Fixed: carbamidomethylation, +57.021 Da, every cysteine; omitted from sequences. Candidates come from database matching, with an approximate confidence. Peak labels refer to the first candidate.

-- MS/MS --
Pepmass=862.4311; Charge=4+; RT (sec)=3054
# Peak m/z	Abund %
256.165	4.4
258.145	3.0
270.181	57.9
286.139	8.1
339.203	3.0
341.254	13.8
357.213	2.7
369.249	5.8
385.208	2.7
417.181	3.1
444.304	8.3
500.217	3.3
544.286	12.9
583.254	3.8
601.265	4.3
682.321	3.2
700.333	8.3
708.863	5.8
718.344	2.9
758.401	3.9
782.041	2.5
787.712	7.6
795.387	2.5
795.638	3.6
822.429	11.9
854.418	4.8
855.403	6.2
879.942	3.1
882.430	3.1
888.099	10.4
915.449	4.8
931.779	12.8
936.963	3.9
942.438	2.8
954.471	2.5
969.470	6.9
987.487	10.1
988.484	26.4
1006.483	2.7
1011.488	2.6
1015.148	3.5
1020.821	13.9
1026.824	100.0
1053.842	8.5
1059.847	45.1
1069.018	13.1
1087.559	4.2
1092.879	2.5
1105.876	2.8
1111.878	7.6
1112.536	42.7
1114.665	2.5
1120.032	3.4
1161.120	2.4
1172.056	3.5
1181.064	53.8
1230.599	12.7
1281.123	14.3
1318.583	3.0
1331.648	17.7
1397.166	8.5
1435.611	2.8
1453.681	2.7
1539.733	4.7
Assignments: 256.165 (int GVV), 270.181 (b3), 286.139 (int N[Deamidated]GL), 341.254 (a4), 369.249 (b4), 385.208 (int VN[Deamidated]GL), 417.181 (int N[Deamidated]GLM), 444.304 (y3), 544.286 (y8^2), 708.863 (y11^2), 758.401 (y12^2), 787.712 (y19^3), 822.429 (y13^2), 854.418 (y21^3), 879.942 (y14^2), 888.099 (y22^3), 931.779 (y23^3), 936.963 (y15^2), 969.470 (y24^3), 987.487 (y16^2), 1026.824 (y26^3), 1059.847 (y27^3), 1069.018 (y17^2), 1087.559 (y8), 1092.879 (y28^3), 1111.878 (y29^3), 1112.536 (y18^2), 1172.056 (b22-17^2), 1181.064 (y19^2), 1230.599 (y20^2), 1281.123 (y21^2), 1331.648 (y22^2), 1397.166 (y23^2), 1539.733 (y26^2)
Likeliest peptide: LGVVN[Deamidated]GLMTTVHSYTNDQVLTDVYHEDLRR 0.95
Error: +0.5 ppm
Intensity explained: 79%
Species: Cupriavidus necator
Observed mass: 3445.695 Da
Order taken from the database: N5-G6, L20-D22, V23-D27, L28-R30

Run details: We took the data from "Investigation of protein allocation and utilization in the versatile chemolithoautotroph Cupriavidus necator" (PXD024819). Species: Cupriavidus necator H16. The study asks how the chemolithoautotroph Cupriavidus necator H16 allocates its proteome across growth conditions. Cells were grown in chemostats limited by fructose, formate, succinate or ammonium, with the dilution (growth) rate raised stepwise from 0.05 to 0.25 per hour. Steady-state proteomes were quantified label-free and used to constrain a resource balance analysis model. Bead-beating lysis in urea/TEAB, DTT reduction, chloroacetamide alkylation, Lys-C and trypsin digestion, SPE cleanup; nanoLC C18 (50 cm) 90 min gradient on Q Exactive HF, data-dependent top-8 acquisition, label-free. Conditions of this sample: strain: H16 (DSM 428); genome: GCA_000009285.2; material: whole cells; setting: chemostat steady state; medium: minimal medium, ammonium limitation (fructose carbon source); dilution rate: 0.20 per hour. Digested with trypsin. Acquisition details: instrument Q Exactive HF, fragmentation HCD.